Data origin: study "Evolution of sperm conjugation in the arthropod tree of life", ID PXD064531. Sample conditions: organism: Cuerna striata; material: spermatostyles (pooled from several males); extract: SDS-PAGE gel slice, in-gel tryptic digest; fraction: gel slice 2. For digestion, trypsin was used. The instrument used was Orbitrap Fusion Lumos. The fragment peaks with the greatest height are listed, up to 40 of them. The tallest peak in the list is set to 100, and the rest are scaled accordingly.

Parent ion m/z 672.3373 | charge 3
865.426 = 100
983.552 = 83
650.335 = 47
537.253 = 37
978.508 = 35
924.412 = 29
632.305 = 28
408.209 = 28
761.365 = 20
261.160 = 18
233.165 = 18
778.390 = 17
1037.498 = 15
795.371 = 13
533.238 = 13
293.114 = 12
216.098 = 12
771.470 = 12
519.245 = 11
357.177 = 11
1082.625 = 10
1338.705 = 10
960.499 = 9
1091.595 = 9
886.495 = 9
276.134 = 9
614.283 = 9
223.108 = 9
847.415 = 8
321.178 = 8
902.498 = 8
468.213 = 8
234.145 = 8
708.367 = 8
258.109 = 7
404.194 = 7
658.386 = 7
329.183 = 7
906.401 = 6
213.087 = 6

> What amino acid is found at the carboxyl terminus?
It is lysine (K).

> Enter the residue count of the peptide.
17 residues long.

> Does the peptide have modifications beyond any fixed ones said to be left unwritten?
No modifications to list.

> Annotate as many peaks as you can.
[(234.145, "y2 +SK"), (321.178, "y3 +S"), (408.209, "y4 +S"), (537.253, "y5 +E"), (650.335, "y6 +I"), (778.390, "y7 +Q"), (865.426, "y8 +S"), (978.508, "y9 +L"), (1091.595, "y10 +L"), (276.134, "b2 +FQ"), (404.194, "b3 +Q"), (533.238, "b4 +E"), (632.305, "b5 +V"), (795.371, "b6 +Y"), (924.412, "b7 +E"), (1037.498, "b8 +L"), (519.245, "y5-H2O"), (761.365, "y7-NH3"), (847.415, "y8-H2O"), (960.499, "y9-H2O"), (906.401, "b7-H2O"), (216.098, "SQ internal"), (258.109, "QE internal"), (293.114, "YE internal"), (329.183, "LSQ internal"), (357.177, "QEV internal")]

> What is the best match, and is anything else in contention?
FQQEVYELLSQIESSSK, probability 0.99

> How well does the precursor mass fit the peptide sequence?
Against the calculated m/z of 672.3371, the error is +0.3 ppm.

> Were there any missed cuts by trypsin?
Count: 0.

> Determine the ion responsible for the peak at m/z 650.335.
The peak at m/z 650.335 is y6: the last 6 residues (IESSSK), charge 1+.